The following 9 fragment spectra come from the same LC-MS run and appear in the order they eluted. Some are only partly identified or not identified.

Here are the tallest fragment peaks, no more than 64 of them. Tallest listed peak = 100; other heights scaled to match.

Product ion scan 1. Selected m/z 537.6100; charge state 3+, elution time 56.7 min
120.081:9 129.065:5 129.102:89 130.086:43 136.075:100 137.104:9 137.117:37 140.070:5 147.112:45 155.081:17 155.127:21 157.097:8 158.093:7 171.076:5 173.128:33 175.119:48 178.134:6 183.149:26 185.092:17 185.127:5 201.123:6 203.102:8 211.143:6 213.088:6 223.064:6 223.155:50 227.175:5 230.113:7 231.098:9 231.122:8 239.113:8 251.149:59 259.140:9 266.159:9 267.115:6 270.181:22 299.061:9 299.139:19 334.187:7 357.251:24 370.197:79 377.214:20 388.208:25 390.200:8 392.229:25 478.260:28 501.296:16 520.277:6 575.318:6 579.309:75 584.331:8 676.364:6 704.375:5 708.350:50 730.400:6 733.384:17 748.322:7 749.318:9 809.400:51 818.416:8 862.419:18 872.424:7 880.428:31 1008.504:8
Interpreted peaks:
175.119	y1
377.214	y3
478.260	y4
579.309	y5
708.350	y6
809.400	y7
880.428	y8
1008.504	y9
251.149	b2
388.208	b3
501.296	b4
730.400	b6
158.093	y1-NH3
259.140	y2-NH3
231.122	y4-NH3^2
862.419	y8-H2O
370.197	b3-H2O
584.331	b5-H2O
223.155	a2
185.092	int. TT-H2O
203.102	int. TT
213.088	int. TE-H2O
230.113	int. TQ
231.098	int. TE
Proposed sequence: HIHITQATETTTTR picked at isotope +1 (likely) / HIHITQ[Deamidated]ATETTTTR (long shot)
Either deamidation, or the instrument picked a heavier isotope.
Protein match: Clathrin interactor 1 (CLINT1, Q14677)

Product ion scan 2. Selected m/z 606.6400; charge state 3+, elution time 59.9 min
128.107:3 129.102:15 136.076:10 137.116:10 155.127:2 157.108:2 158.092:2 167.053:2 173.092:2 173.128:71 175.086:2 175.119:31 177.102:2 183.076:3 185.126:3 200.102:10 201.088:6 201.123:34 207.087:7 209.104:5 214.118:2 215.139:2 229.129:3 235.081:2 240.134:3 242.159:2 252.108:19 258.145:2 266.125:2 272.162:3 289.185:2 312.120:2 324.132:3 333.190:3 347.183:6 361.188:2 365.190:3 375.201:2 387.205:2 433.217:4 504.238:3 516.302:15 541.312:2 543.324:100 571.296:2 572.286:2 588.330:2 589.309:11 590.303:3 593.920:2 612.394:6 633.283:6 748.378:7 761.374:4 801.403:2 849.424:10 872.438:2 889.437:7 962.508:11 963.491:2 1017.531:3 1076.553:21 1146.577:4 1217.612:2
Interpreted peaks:
175.119	y1
375.201	y3
504.238	y4
633.283	y5
761.374	y6
889.437	y7
1017.531	y8
1146.577	y9
1217.612	y10
201.123	b2
272.162	b3
157.108	y1-H2O
158.092	y1-NH3
748.378	b14-H2O^2
173.128	a2
Proposed sequence: SLAQAEAEKQKEEAER picked at isotope +1 (very likely)
Protein match: Plectin (PLEC, Q15149)

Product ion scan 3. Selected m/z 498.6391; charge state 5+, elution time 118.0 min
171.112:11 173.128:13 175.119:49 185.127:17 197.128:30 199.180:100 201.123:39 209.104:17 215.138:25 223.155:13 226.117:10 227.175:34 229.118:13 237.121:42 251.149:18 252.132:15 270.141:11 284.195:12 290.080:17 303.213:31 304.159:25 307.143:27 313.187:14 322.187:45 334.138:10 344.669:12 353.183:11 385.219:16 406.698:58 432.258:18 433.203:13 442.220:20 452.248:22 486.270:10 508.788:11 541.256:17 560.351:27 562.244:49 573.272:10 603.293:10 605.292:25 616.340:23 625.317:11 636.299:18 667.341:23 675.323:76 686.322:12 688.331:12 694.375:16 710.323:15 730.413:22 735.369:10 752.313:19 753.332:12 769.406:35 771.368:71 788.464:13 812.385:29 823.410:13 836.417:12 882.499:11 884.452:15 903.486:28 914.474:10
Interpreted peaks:
175.119	y1
303.213	y2
432.258	y3
560.351	y4
788.464	y6
903.486	y7
452.248	y7^2
508.788	y8^2
605.292	b5
812.385	y13-NH3^2
688.331	b6-CH4SO
Proposed sequence: FKDDVM[Oxidation]PATYC[Carbamidomethyl]EIDLDKEKR (very likely)
Protein match: Transmembrane 9 superfamily member 3 (TM9SF3, Q9HD45)

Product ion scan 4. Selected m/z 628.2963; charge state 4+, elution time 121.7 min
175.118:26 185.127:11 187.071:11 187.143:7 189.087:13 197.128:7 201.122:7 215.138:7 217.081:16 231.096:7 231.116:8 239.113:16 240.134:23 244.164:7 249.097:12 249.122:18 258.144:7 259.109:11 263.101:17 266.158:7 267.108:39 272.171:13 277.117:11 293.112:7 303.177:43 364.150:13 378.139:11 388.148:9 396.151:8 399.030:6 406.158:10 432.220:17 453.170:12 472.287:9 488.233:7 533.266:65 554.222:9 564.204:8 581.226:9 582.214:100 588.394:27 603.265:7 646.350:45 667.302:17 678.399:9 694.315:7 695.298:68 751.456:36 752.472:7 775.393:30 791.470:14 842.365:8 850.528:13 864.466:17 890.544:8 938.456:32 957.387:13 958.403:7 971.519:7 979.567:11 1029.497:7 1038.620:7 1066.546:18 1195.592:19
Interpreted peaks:
175.118	y1
303.177	y2
432.220	y3
533.266	y4
646.350	y5
775.393	y6
938.456	y7
1066.546	y8
1195.592	y9
1029.497	y16^2
267.108	b2
396.151	b3
453.170	b4
582.214	b5
695.298	b6
842.365	b7
957.387	b8
249.097	b2-H2O
378.139	b3-H2O
564.204	b5-H2O
239.113	a2
554.222	a5
667.302	a6
187.071	int. EG
187.143	int. IT-CO
189.087	int. DT-CO
197.128	int. IT-H2O
215.138	int. IT
217.081	int. DT
231.096	int. TE
240.134	int. EK-H2O
258.144	int. EK
263.101	int. FD
293.112	int. YE
364.150	int. FDT
488.233	int. TEKE
Proposed sequence: HQ[Deamidated]EGEIFDTEKEKYEITEQR (near certain)
Protein match: Large ribosomal subunit protein eL6 (RPL6, Q02878)

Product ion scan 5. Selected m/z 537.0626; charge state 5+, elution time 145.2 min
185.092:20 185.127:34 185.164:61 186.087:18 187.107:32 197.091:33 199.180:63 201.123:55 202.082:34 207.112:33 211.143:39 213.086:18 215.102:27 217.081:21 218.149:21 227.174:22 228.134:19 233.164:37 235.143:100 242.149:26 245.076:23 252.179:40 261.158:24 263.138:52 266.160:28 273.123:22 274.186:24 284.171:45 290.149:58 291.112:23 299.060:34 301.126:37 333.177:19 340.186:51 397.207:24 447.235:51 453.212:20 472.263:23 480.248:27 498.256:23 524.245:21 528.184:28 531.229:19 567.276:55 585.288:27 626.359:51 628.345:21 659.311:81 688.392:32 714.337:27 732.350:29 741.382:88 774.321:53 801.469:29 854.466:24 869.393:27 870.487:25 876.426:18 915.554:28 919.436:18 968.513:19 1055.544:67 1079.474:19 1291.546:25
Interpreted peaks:
284.171	y2
447.235	y3
659.311	y5
869.393	y14^2
211.143	b2
340.186	b3
397.207	b4
498.256	b5
585.288	b6
732.350	b7
266.160	y2-H2O
273.123	y4-NH3^2
480.248	b5-H2O
567.276	b6-H2O
714.337	b7-H2O
Proposed sequence: PLEGTSFIVDQAN[Deamidated]RPHC[Carbamidomethyl]VPDYHK (toss-up) / PLEGTSFIVDQ[Deamidated]ANRPHC[Carbamidomethyl]VPDYHK (long shot) / PLEGTSFIVDQANRPHC[Carbamidomethyl]VPDYHK picked at isotope +1 (long shot)
Protein match: Zyxin (ZYX, Q15942)

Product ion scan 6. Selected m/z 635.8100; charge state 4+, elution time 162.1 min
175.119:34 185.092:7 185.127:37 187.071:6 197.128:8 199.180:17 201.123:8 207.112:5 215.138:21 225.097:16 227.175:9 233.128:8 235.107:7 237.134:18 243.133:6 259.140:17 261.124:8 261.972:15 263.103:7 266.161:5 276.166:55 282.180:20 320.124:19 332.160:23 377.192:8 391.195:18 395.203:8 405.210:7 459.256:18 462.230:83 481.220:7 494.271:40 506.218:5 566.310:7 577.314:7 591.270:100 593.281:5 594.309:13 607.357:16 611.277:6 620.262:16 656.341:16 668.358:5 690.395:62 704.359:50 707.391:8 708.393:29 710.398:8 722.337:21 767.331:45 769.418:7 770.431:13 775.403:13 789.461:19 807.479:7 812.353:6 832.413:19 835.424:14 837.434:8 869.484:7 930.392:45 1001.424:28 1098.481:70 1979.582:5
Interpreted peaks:
175.119	y1
276.166	y2
405.210	y3
462.230	y4
591.270	y5
704.359	y6
775.403	y7
832.413	y8
261.124	b2
332.160	b3
710.398	b6
259.140	y2-NH3
233.128	a2
282.180	int. PAL
Proposed sequence: YPALHKPENQDIDWGALEGETR picked at isotope +1 (very likely)
Protein match: Plastin-2 (LCP1, P13796)

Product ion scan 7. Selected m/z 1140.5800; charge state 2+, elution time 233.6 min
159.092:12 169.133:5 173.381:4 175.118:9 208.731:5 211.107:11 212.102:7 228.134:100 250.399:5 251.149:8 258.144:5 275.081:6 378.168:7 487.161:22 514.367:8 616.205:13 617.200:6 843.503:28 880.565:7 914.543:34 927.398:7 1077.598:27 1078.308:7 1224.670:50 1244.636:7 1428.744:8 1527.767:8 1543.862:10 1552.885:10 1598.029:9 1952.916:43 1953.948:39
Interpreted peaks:
175.118	y1
514.367	y4
843.503	y8
914.543	y9
1077.598	y10
1224.670	y11
1952.916	y17
228.134	b2
211.107	b2-NH3
212.102	int. PN
275.081	int. NC[Carbamidomethyl]
487.161	int. PNC[Carbamidomethyl]D
616.205	int. PNC[Carbamidomethyl]DE
Proposed sequence: VQVPNC[Carbamidomethyl]DEIFYAGTGNLLLR picked at isotope +1 (very likely)
Protein match: Coatomer subunit alpha (COPA, P53621)

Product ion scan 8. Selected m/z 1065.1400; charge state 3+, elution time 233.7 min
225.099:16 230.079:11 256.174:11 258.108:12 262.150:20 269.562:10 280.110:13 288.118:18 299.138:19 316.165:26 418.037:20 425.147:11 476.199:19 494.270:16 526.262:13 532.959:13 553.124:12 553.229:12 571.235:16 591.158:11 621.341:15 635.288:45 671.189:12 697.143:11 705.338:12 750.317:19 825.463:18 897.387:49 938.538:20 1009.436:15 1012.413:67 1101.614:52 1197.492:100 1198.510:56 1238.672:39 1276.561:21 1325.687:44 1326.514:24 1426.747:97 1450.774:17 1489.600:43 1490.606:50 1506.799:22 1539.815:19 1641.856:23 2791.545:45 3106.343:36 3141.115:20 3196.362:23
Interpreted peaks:
262.150	y2
635.288	y5
750.317	y6
897.387	y7
1012.413	y8
1197.492	y10
1489.600	y12
225.099	b2
526.262	b5
621.341	b6-H2O
1490.606	y12 13C
Proposed sequence: HSLSTLGSANC[Carbamidomethyl]FLDSLYEGQDFDC[Carbamidomethyl]NVSR picked at isotope +1 (likely) / HSLSTLGSAN[Deamidated]C[Carbamidomethyl]FLDSLYEGQDFDC[Carbamidomethyl]NVSR (long shot)
Either deamidation, or the instrument picked a heavier isotope.
Protein match: Heat shock 70 kDa protein 14 (HSPA14, Q0VDF9)

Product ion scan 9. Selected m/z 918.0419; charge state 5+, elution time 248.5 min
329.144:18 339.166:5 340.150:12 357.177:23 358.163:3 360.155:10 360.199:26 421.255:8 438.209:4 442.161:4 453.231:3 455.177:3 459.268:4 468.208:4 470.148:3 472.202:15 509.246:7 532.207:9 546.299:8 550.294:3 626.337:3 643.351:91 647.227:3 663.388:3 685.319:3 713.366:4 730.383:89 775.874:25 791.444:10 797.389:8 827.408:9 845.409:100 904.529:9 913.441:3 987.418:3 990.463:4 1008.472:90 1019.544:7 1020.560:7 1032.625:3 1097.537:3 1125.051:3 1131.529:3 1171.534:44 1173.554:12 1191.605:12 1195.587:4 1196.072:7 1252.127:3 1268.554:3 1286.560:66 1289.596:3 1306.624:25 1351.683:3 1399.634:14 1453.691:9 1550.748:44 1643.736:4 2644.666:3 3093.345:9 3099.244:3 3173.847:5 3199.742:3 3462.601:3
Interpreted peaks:
360.199	y3
459.268	y4
546.299	y5
643.351	y6
730.383	y7
845.409	y8
1008.472	y9
1286.560	y11
1399.634	y12
438.209	b3
509.246	b4
987.418	b8
1171.534	b10
1195.587	b21^2
797.389	b21^3
1252.127	b22^2
713.366	y7-NH3
357.177	y7-NH3^2
827.408	y8-H2O
990.463	y9-H2O
1268.554	y11-H2O
329.144	int. AQE
340.150	int. ELD-H2O
358.163	int. ELD
442.161	int. DYY
472.202	int. NELD
Proposed sequence: [Carbamyl]-KHEAFESDLAAHQDRVEQIAAIAQELNELDYYDSPSVNAR (very likely)
Protein match: Alpha-actinin-1 (ACTN1, P12814)

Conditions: The sample derives from Homo sapiens. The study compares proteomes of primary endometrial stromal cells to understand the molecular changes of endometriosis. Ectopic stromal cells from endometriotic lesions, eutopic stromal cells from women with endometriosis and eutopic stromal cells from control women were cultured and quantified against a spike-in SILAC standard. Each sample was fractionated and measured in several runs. Experimental condition: method: SILAC spike-in standard, Q Exactive LC-MS/MS. Peptides were generated by digestion with trypsin. Peptide fragmentation: HCD.